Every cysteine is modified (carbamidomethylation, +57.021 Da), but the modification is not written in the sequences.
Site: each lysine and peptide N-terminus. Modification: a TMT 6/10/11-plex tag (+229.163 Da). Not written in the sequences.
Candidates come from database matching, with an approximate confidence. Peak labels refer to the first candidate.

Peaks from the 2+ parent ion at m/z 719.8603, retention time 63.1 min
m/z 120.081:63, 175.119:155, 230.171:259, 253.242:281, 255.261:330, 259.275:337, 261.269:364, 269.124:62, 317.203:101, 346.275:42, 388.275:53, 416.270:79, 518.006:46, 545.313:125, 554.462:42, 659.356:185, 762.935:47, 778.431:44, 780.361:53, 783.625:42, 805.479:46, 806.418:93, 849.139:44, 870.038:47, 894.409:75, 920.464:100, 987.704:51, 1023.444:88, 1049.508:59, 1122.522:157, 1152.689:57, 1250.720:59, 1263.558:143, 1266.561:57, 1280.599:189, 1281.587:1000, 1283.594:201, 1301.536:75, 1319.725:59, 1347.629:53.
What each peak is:
175.119 → y1
780.361 → y6
894.409 → y7
1023.444 → y8
1122.522 → y9
317.203 → b1
416.270 → b2
545.313 → b3
659.356 → b4
806.418 → b5
920.464 → b6
1049.508 → b7
388.275 → a2
778.431 → a5
120.081 → imm. F
230.171 → tag ion
Assignment: SVENFNESQR
Probability: 0.99
PTMs: only the fixed ones
Calculated monoisotopic mass: 1437.7051 Da
Error: +0.7 ppm
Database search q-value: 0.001
From protein: Dynein heavy chain 1, cytosolic (MGAL_10B092103, A0A8B6BSM2)
Neutral mass: 1437.706 Da

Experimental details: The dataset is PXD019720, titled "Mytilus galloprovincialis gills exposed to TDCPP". Taxon: Mytilus galloprovincialis. Digestion of the proteins employed trypsin. The peptides were measured on LTQ Orbitrap Elite.